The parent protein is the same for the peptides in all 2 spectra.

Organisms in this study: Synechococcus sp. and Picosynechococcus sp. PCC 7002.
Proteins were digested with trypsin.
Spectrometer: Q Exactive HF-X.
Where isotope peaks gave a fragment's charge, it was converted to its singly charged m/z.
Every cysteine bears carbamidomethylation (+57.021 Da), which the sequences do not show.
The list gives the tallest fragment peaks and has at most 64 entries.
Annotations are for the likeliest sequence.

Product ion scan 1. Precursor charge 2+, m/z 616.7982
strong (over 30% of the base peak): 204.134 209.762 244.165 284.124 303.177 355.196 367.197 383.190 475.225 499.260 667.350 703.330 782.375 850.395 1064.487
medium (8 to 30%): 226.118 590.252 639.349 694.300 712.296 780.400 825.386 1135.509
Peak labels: 284.12: b_3, 303.18: y_2, 355.20: a_4, 383.19: b_4, 475.23: y_4, 590.25: y_5, 703.33: y_6, 850.40: y_7, 1064.49: y_9
Proposed peptides:
1. PADVFIDGDQR [secure, 99%]

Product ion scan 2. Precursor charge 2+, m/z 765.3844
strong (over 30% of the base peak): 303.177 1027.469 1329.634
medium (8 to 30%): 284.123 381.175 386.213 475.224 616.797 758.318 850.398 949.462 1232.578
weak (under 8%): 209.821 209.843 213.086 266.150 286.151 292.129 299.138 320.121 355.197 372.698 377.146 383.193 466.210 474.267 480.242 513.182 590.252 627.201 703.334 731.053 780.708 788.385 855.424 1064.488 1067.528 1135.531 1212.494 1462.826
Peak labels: 266.15: internal PPA, 284.12: internal PAD, 286.15: y_2-NH3, 303.18: y_2, 381.18: internal PPAD, 383.19: internal PADV, 475.22: y_4, 480.24: internal PPADV, 590.25: y_5, 616.80: y_11++, 703.33: y_6, 850.40: y_7, 949.46: y_8, 1064.49: y_9, 1135.53: y_10, 1232.58: y_11, 1329.63: y_12
Proposed peptides:
1. VTPPADVFIDGDQR [secure, 99%]

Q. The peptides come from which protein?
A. Photosystem II extrinsic protein U (psbU, P74765, Picosynechococcus sp.).

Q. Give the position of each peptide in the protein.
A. VTPPADVFIDGDQR (119-132), PADVFIDGDQR (122-132).

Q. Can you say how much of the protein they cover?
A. The sequence coverage is 14 of 138 residues, equal to 10%.